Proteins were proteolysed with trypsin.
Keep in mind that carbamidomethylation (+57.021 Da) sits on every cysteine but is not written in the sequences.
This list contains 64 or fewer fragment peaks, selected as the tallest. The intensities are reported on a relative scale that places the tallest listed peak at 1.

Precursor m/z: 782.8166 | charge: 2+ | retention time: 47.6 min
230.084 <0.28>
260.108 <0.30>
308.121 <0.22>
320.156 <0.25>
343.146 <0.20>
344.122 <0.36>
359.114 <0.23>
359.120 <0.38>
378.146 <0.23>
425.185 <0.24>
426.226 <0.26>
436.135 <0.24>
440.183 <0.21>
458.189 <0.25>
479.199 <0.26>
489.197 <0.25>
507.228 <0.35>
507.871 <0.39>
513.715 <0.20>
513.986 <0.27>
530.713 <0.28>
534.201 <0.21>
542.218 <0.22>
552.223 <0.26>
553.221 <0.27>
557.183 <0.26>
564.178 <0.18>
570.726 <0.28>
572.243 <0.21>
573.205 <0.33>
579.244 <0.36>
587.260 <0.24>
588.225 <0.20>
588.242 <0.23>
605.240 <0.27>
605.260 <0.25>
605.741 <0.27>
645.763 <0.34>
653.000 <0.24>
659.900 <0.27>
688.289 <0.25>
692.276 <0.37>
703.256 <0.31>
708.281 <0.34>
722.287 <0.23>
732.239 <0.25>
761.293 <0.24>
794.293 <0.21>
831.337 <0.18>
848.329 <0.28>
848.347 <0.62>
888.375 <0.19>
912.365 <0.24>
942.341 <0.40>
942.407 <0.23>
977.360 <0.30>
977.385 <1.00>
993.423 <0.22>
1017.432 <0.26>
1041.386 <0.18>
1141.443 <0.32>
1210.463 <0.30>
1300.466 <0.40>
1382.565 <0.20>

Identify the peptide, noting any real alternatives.
DNEVDFQEYCVF 99%

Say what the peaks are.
{"y3 +CVF": 425.185, "y4 +Y": 588.242, "b3 +DNE": 359.120, "b4 +V": 458.189, "b5 +D": 573.205, "b7 +FQ": 848.347, "b8 +E": 977.385, "b10 +YC": 1300.466, "b4-H2O": 440.183, "b6-NH3": 703.256}